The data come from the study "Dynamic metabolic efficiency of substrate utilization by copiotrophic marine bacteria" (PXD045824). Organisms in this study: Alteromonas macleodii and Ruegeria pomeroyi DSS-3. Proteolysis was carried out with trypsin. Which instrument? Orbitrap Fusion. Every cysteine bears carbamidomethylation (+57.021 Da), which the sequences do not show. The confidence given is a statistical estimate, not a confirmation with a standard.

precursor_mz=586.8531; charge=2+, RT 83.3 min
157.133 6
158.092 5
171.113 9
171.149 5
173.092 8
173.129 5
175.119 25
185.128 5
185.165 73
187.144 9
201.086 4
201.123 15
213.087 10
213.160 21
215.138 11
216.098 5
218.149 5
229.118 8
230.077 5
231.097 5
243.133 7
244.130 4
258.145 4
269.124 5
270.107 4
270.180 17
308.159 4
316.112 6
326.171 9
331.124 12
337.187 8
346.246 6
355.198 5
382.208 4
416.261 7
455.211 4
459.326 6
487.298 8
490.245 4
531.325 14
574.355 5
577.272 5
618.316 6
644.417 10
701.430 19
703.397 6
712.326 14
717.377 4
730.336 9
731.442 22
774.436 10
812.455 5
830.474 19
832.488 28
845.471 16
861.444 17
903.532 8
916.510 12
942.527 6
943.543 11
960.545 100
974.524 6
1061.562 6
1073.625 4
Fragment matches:
175.119,y1 +R
531.325,y5
731.442,y7 +SL
832.488,y8 +T
903.532,y9 +A
960.545,y10 +G
1073.625,y11 +I
213.160,b2 +VI
270.180,b3 +G
158.092,y1-NH3
942.527,y10-H2O
185.165,a2
171.113,int(IG)
173.092,int(AT)
173.129,int(SL-CO)
201.123,int(SL)
258.145,int(SAV)
Top candidate: VIGATSLSAVVR (99%)
PTMs: none; Molecular formula: C51H93N15O16; Calculated mass: 1171.6925 Da; Explained intensity: 50%; From protein: Uncharacterized protein YifB (comM, Q5LWE0); Protein's organism: Ruegeria pomeroyi
Probably co-isolated: QGTITNDLAAAEDLKAK, charge 3, m/z 586.98; its peaks: y2 218.149, y3 346.246, y4 459.326, y5 574.355, y6 703.397, b7 730.336, y7 774.436, y8 845.471, y9 916.510